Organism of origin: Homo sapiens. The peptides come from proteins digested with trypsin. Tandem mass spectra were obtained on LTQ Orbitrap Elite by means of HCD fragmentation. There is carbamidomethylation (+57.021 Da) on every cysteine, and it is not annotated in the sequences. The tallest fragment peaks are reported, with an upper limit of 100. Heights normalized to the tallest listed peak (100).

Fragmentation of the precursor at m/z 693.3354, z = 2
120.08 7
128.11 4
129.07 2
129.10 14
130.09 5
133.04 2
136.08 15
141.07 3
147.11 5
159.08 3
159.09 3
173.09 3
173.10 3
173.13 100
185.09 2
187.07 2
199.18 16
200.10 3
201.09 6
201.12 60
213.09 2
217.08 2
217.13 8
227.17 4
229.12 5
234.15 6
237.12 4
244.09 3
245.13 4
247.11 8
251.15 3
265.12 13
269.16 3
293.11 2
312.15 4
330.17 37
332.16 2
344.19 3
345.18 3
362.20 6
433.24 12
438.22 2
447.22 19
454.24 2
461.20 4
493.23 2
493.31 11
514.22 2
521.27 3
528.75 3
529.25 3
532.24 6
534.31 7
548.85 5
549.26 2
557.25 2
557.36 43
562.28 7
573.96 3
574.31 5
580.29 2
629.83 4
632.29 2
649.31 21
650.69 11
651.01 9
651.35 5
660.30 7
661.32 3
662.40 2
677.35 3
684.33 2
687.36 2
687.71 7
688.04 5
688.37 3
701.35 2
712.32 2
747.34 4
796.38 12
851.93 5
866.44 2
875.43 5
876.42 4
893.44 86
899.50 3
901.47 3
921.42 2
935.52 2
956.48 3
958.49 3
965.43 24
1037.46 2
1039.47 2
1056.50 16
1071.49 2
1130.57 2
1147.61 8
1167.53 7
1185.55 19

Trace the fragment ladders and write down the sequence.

The precursor appears at m/z 693.3354 with charge 2+; its neutral mass is 1384.656 Da.

From the C-terminus, the y series, with water plus one proton (19.018) as its origin:
y1 147.11: +128.09 = K
y2 234.15: +87.04 = S
y3 362.20: +128.05 = Q
y4 433.24: +71.04 = A
y5 562.28: +129.04 = E
y6 649.31: +87.03 = S
y8 893.44: +244.13 = a gap (could be F + P, or L/I + M, in either order)
y9 1056.50: +163.06 = Y
y10 1185.55: +129.05 = E
MH+ - last y ion: 200.11 = a gap (could be L/I + S, or T + V, in either order)

Series: b; read from: N-terminus; start: a proton (1.007):
b2 201.12: +200.11 = a gap (could be L/I + S, or T + V, in either order)
b3 330.17: +129.05 = E
b4 493.23: +163.06 = Y

Putting the steps together: <gap 200.11>EY<gap 244.13>SEAQSK. This is not a full sequence.

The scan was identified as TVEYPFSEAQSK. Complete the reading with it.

The gap of 200.11 is TV, calculated 200.116.
The gap of 244.13 is PF, calculated 244.121.
Whole peptide: calculated 1384.651 Da, measured 1384.656.

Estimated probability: 99%
Fragment annotation: 120.08 is imm F; 129.10 is y1-H2O; 130.09 is y1-NH3; 136.08 is imm Y; 147.11 is y1; 173.09 is int(EA-CO); 173.13 is a2; 200.10 is int(AQ); 201.09 is int(EA); 201.12 is b2; 217.08 is int(SE); 217.13 is int(PF-CO); 229.12 is int(VE); 234.15 is y2; 245.13 is int(PF); 265.12 is int(EY-CO); 293.11 is int(EY); 312.15 is b3-H2O; 330.17 is b3; 332.16 is int(PFS); 344.19 is y3-H2O; 345.18 is y3-NH3; 362.20 is y3; 433.24 is y4; 438.22 is y8-H2O++; 447.22 is y8++; 461.20 is int(PFSE); 493.23 is b4; 528.75 is y9++; 532.24 is int(PFSEA); 562.28 is y5; 632.29 is y6-NH3; 649.31 is y6; 660.30 is int(PFSEAQ); 684.33 is prec-H2O++; 875.43 is y8-H2O; 876.42 is y8-NH3; 893.44 is y8; 1039.47 is y9-NH3; 1056.50 is y9; 1167.53 is y10-H2O; 1185.55 is y10